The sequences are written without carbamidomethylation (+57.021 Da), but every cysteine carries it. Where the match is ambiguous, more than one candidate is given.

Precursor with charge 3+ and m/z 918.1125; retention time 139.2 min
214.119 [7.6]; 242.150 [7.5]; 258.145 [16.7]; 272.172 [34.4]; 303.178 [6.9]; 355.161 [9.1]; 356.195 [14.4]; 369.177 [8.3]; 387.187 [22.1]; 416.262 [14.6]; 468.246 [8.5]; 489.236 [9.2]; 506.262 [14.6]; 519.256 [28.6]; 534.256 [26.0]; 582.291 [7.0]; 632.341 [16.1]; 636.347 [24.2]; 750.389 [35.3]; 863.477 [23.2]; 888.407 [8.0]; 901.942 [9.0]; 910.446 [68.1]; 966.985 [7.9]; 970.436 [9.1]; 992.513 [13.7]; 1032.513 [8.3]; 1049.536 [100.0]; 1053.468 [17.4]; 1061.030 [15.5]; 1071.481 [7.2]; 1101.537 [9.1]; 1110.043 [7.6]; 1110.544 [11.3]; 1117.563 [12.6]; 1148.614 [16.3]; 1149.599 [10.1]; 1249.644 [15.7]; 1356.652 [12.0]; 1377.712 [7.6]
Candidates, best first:
- SALDFPGAEINMEQTVGELNGYLQR: confident, 99%
Modified residues: none
Elemental formula: C119H186N32O41S
Error: -0.6 ppm
Bond coverage: 13 of 24
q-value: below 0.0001
Source protein: C2 domain-containing protein (NEMVEDRAFT_v1g98802, A7RZG6)
Protein positions: 542-566
Species: Nematostella vectensis
Precursor neutral mass: 2751.316 Da
Fragment matches: y2 +QR (303.178) | y3 +L (416.262) | y5 +GY (636.347) | y6 +N (750.389) | y7 +L (863.477) | y8 +E (992.513) | y9 +G (1049.536) | y10 +V (1148.614) | y11 +T (1249.644) | y12 +Q (1377.712) | y20(2+) (1110.043) | b4 (387.187) | b5 +F (534.256) | b9 (888.407) | y9-NH3 (1032.513) | y20-NH3(2+) (1101.537) | b4-H2O (369.177) | a5 (506.262) | int(LQ) (242.150) | int(TVG) (258.145) | int(PGAE) (355.161) | int(PGAEI) (468.246) | int(PGAEIN) (582.291) | y20(2+) M+1 (1110.544)

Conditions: organism=Nematostella vectensis. Protein cleavage by trypsin. Mass spectrometer: Q Exactive. Fragmentation method: HCD.